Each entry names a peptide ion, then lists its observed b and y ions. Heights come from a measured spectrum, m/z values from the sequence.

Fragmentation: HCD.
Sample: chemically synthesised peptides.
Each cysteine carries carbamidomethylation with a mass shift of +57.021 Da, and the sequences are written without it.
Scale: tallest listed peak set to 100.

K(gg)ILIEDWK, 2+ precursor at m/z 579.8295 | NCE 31
'147.113' '13' (y1+) | '333.192' '61' (y2+) | '356.229' '16' (b2+)
'448.219' '14' (y3+) | '469.313' '18' (b3+) | '577.262' '22' (y4+)
'582.397' '8' (b4+) | '690.346' '32' (y5+) | '711.440' '3' (b5+)
'803.430' '100' (y6+) | '826.467' '12' (b6+) | '916.514' '18' (y7+)
'1012.546' '3' (b7+)

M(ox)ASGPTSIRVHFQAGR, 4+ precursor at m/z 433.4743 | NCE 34
'175.119' '58' (y1+) | '219.080' '11' (b2+) | '232.140' '11' (y2+)
'289.656' '6' (y5++) | '303.178' '46' (y3+) | '358.185' '7' (y6++)
'390.888' '7' (y10+++) | '424.570' '9' (y11+++) | '431.236' '39' (y4+)
'434.220' '10' (b12+++) | '456.921' '34' (y12+++) | '475.928' '17' (y13+++)
'485.770' '13' (y8++) | '504.939' '3' (y14+++) | '508.763' '8' (b10++)
'542.312' '20' (y9++) | '578.305' '35' (y5+) | '585.828' '75' (y10++)
'636.352' '100' (y11++) | '684.878' '43' (y12++) | '713.389' '23' (y13++)
'715.363' '10' (y6+) | '756.905' '4' (y14++) | '814.432' '5' (y7+)
'1016.519' '7' (b10+)

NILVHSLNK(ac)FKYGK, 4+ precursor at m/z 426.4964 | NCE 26
'147.113' '8' (y1+) | '204.134' '7' (y2+) | '228.134' '12' (b2+)
'341.218' '7' (b3+) | '367.198' '16' (y3+) | '406.737' '6' (y6++)
'421.900' '100' (y10+++) | '454.922' '89' (y11+++) | '463.758' '24' (y7++)
'492.617' '88' (y12+++) | '495.293' '7' (y4+) | '520.300' '8' (y8++)
'530.312' '12' (y13+++) | '563.816' '49' (y9++) | '632.346' '63' (y10++)
'642.361' '11' (y5+) | '681.880' '14' (y11++) | '812.466' '2' (y6+)
'926.509' '4' (y7+)

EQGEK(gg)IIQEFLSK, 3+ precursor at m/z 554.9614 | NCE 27
'147.113' '5' (y1+) | '234.145' '20' (y2+) | '258.108' '13' (b2+)
'343.659' '1' (b5++) | '347.229' '11' (y3+) | '376.203' '10' (y6++)
'400.201' '5' (b6++) | '432.745' '29' (y7++) | '444.173' '2' (b4+)
'456.743' '3' (b7++) | '489.287' '2' (y8++) | '494.297' '19' (y4+)
'610.356' '15' (y9++) | '623.340' '46' (y5+) | '674.877' '3' (y10++)
'703.388' '28' (y11++) | '751.398' '100' (y6+) | '767.417' '1' (y12++)
'799.394' '13' (b6+) | '864.483' '40' (y7+) | '912.479' '3' (b7+)
'977.567' '6' (y8+)

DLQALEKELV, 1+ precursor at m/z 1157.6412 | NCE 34
'229.118' '12' (b2+) | '357.177' '58' (b3+) | '360.213' '2' (y3+)
'428.214' '100' (b4+) | '488.308' '31' (y4+) | '541.298' '32' (b5+)
'617.350' '11' (y5+) | '670.341' '21' (b6+) | '730.435' '6' (y6+)
'798.436' '3' (b7+) | '801.472' '4' (y7+) | '927.478' '54' (b8+)
'1040.562' '18' (b9+) | '1042.614' '2' (y9+)

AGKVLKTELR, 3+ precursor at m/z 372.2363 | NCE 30
'129.066' '12' (b2+) | '175.119' '23' (y1+) | '257.161' '15' (b3+)
'259.650' '8' (y4++) | '288.203' '70' (y2+) | '299.208' '4' (b6++)
'323.698' '17' (y5++) | '356.229' '31' (b4+) | '380.240' '16' (y6++)
'417.246' '50' (y3+) | '429.774' '25' (y7++) | '469.313' '16' (b5+)
'493.821' '8' (y8++) | '518.293' '100' (y4+) | '522.332' '40' (y9++)
'646.388' '54' (y5+) | '759.472' '31' (y6+) | '858.541' '18' (y7+)

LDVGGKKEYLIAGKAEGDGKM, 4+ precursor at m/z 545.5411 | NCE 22
'150.058' '38' (y1+) | '229.118' '38' (b2+) | '328.187' '12' (b3+)
'335.175' '12' (y3+) | '446.713' '12' (y9++) | '482.232' '50' (y10++)
'495.766' '12' (b9++) | '507.223' '12' (y5+) | '537.280' '12' (y15+++)
'538.774' '75' (y11++) | '552.308' '38' (b10++) | '558.314' '12' (b16+++)
'595.316' '19' (y12++) | '598.985' '12' (y17+++) | '608.850' '25' (b11++)
'615.663' '44' (b18+++) | '617.993' '75' (y18+++) | '634.670' '6' (b19+++)
'644.369' '12' (b12++) | '651.015' '100' (y19+++) | '677.369' '44' (b20+++)
'689.358' '44' (y20+++) | '922.991' '6' (b18++)